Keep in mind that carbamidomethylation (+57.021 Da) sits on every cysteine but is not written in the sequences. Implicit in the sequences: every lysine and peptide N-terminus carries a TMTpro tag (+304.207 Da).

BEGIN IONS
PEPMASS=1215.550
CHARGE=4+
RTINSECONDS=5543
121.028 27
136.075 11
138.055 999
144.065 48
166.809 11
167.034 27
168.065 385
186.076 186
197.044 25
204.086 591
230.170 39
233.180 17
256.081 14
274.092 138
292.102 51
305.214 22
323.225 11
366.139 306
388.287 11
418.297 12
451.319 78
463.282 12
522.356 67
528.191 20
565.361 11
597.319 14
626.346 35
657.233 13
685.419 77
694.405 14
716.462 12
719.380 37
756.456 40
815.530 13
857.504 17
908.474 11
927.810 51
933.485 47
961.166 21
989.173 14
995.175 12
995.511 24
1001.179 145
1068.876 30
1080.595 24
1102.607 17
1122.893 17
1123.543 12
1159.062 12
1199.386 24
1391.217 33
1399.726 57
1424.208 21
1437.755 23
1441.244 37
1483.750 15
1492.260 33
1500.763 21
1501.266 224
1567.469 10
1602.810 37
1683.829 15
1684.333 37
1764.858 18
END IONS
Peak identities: 451.319 [y1] | 522.356 [y2] | 685.419 [y3] | 756.456 [y4] | 857.504 [y5] | 597.319 [b2] | 1080.595 [b6] | 1437.755 [b9] | 719.380 [b9 2+] | 138.055 [oxonium HexNAc fragment] | 144.065 [oxonium HexNAc fragment] | 168.065 [oxonium HexNAc-2H2O] | 186.076 [oxonium HexNAc-H2O] | 204.086 [oxonium HexNAc] | 366.139 [oxonium HexHexNAc] | 528.191 [oxonium Hex2HexNAc] | 933.485 [Y0 3+] | 1001.179 [Y1 3+] | 1068.876 [Y2 3+] | 1122.893 [Y3 3+] | 1399.726 [Y0 2+] | 1501.266 [Y1 2+] | 1602.810 [Y2 2+] | 1683.829 [Y3 2+] | 1764.858 [Y4 2+] | 136.075 [imm(Y)] | 305.214 [cleaved tag] | 1684.333 [Y3 2+ 13C]
Shortlist:
1. YELRVDLEDFENNTAYAK with an N-glycan of about 2061 Da, composition not settled: 0.90
Measured neutral mass: 4858.171 Da

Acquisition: Taxonomy: Homo sapiens. The proteins had been digested by trypsin. Spectra were recorded on Orbitrap Exploris 480 using HCD fragmentation.